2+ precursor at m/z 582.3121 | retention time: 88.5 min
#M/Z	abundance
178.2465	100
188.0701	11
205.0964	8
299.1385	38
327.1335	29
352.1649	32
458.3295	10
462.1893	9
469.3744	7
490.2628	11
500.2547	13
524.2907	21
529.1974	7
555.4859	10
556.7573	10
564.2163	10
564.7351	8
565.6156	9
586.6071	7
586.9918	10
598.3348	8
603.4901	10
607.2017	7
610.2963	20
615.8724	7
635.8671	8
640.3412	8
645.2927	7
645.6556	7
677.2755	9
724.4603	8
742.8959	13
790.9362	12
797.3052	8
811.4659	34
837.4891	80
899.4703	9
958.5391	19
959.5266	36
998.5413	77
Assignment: YYSLIKMVF (prob. 0.99)
Modifications: none
Chemical formula: C58H86N10O13S
Theoretical neutral mass: 1162.6097 Da
Mass error: -0.0 ppm
Matched intensity: 35%
Bonds covered: 4 of 8
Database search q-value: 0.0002
Source protein: E3 ubiquitin-protein ligase RNF213 (RNF213, Q63HN8)
Protein positions: 2956-2964
Species: Homo sapiens
Observed mass: 1162.610 Da
Order not shown by the fragments: S3-I5, K6-M7
Fragment annotation:
299.14: a2
327.13: b2
524.29: y4
640.34: b5
837.49: y7
899.47: b7
998.54: b8

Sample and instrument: Sample: Homo sapiens. Sample details: material: CD34-enriched hematopoietic progenitor cells from mobilized blood; clinical group: benign (no hematological malignancy); extract: HLA class I peptides (W6/32 immunoaffinity); method: nano-LC-MS/MS, Orbitrap Fusion Lumos, CID, positive. Note that the peptides were measured with no protease digestion. Fragmentation method: CID.